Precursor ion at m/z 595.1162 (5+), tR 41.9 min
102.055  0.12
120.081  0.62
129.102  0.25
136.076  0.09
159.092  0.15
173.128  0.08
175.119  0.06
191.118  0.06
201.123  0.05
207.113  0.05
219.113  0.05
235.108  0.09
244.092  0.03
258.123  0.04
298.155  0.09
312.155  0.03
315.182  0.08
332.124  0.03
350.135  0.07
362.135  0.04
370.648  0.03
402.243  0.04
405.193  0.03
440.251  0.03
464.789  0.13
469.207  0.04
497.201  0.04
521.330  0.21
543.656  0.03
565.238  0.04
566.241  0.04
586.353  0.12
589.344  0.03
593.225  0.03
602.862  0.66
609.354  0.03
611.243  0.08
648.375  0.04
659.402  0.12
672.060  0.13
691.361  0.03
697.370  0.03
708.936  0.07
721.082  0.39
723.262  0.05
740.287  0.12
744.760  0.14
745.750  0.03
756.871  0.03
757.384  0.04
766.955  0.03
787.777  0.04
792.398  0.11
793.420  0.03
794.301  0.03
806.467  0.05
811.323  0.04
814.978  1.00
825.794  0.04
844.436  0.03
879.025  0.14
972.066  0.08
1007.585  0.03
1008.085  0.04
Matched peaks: 175.12 y_1 +R, 464.79 y_7++, 521.33 y_8++ +L, 602.86 y_9++ +Y, 402.24 y_9+++, 659.40 y_10++ +I, 708.94 y_11++ +V, 814.98 y_13++ +PD, 543.66 y_13+++, 879.03 y_14++ +K, 586.35 y_14+++, 972.07 y_15++ +W, 648.38 y_15+++, 1007.59 y_16++ +A, 672.06 y_16+++, 721.08 y_17+++ +F, 744.76 y_18+++ +A, 787.78 y_19+++ +E, 825.79 y_20+++ +N, 235.11 b_2 +FS, 350.14 b_3 +D, 497.20 b_4 +F, 611.24 b_5 +N, 740.29 b_6 +E, 811.32 b_7 +A, 806.47 y_13-NH3++, 332.12 b_3-H2O, 723.26 b_6-NH3, 794.30 b_7-NH3, 207.11 a_2, 469.21 a_4, 191.12 internal AF-CO, 219.11 internal AF, 244.09 internal NE, 258.12 internal AW, 312.16 internal PDV, 315.18 internal WK, 405.19 internal FAW, 440.25 internal KPDV, 102.06 E immonium, 120.08 F immonium, 136.08 Y immonium, 159.09 W immonium, 1008.09 y_16++ 13C
Ranked matches:
* FSDFNEAFAWKPDVIYLLRVQKER [99%]
Modified residues: none
Mass error: +1.8 ppm
Explained intensity: 84%
Protein: Aspartate carbamoyltransferase catalytic subunit (pyrB, B2ULR3)
Residues: 205-228
Taxon: Akkermansia muciniphila
Stretches of unproven order: F1-S2, P12-D13, L18-E23

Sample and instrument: Origin (species): Akkermansia muciniphila ATCC BAA-835. Recorded for this sample: strain: MucT (ATCC BAA-835); material: cells; medium: basal medium; treatment: vehicle control; time: 21 h. Proteolytic enzyme: trypsin. For these measurements the instrument was Orbitrap Exploris 480 and fragmentation was done by HCD.